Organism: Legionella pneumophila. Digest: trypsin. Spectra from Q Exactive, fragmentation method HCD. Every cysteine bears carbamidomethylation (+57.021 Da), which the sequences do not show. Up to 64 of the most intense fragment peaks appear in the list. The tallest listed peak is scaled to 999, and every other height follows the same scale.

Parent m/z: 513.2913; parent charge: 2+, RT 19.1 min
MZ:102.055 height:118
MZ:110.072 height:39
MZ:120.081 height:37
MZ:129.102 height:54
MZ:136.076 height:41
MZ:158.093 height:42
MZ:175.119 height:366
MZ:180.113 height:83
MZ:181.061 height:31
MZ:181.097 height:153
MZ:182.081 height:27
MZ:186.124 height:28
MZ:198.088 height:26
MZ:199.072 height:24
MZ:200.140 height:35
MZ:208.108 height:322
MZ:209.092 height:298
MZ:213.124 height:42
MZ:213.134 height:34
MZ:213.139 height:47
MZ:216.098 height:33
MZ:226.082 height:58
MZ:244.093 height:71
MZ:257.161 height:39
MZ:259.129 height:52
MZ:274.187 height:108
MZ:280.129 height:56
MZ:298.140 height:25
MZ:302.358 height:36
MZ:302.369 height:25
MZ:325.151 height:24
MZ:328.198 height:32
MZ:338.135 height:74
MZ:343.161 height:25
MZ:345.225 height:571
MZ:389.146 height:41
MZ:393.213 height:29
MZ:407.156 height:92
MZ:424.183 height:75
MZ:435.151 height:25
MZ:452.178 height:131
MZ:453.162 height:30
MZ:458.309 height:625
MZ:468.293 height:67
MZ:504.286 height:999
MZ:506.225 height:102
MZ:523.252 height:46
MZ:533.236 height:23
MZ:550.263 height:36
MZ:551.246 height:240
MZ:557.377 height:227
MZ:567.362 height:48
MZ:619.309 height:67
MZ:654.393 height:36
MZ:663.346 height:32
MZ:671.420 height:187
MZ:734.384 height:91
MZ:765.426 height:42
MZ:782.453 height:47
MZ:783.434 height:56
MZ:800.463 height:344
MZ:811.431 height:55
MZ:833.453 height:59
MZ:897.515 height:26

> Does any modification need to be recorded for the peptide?
No, none.

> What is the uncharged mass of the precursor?
1024.568 Da, which is the difference m/z − 1.00728 multiplied by 2.

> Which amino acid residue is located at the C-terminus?
It is arginine (R).

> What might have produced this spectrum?
* QPENVIAVR [0.99]

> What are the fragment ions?
102.06  imm. E
158.09  y1-17
175.12  y1
208.11  b2-18
209.09  b2-17
216.10  int(EN-28)
226.08  int(EN-18)
244.09  int(EN)
257.16  y2-17
274.19  y2
325.15  int(ENV-18)
328.20  y3-17
338.14  b3-17
343.16  int(ENV)
345.23  y3
452.18  b4-17
458.31  y4
504.29  precursor-18^2+
550.26  b5-18
551.25  b5-17
557.38  y5
654.39  y6-17
663.35  b6-18
671.42  y6
734.38  b7-18
782.45  y7-18
783.43  y7-17
800.46  y7
833.45  b8-18
897.52  y8

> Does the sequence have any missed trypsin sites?
Zero.

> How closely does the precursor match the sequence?
Against the calculated m/z of 513.2905, the error is +1.5 ppm.

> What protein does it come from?
Penicillin-binding protein 1A (mrcA, A0A378K646), residues 731 to 739 (other genes whose proteins hold it: 5).